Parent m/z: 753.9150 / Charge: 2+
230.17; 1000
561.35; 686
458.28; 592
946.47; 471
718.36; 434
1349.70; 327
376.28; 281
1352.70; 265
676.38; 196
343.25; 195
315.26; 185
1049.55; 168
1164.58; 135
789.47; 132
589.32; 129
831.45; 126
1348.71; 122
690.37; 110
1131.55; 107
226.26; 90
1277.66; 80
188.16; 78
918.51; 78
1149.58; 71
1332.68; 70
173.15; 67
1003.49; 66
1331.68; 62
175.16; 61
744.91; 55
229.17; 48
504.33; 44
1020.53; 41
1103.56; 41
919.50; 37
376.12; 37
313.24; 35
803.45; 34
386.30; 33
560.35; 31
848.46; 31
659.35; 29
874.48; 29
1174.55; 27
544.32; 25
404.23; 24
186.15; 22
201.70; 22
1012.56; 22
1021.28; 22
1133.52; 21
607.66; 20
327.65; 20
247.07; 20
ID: (+229.16)-LDMEIDGQK(+229.16), probability 0.99
Monoisotopic mass: 1505.8165 Da | Precursor mass error: -0.7 ppm | Bond coverage: 8 of 8 | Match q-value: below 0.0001 | Taxon: Homo sapiens | Order not shown by the fragments: none
Fragment matches: intact tag at 230.17, y3 at 561.35, b2 at 458.28, b6 at 946.47, b4 at 718.36, y1 at 376.28, y4 at 676.38, b1 at 343.25, a1 at 315.26, y7 at 1049.55, y8 at 1164.58, y5 at 789.47, b3 at 589.32, b5 at 831.45, a4 at 690.37, b8 at 1131.55, y6 at 918.51, b7 at 1003.49, parent-H2O^2+ at 744.91, y2 at 504.33, a8 at 1103.56, int DME at 376.12, a5 at 803.45, y4-NH3 at 659.35, y3-NH3 at 544.32, int DM at 247.07

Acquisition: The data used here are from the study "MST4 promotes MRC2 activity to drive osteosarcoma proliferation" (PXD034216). The sample analysed here came from Homo sapiens. Conditions of this sample: strain: SaOS-2; material: osteosarcoma cells; tmt mix: MST4 overexpression and empty vector control, three replicates each. Peptides were produced with trypsin as the protease. The peptide ions were fragmented by HCD; the mass spectrometer was Orbitrap Fusion.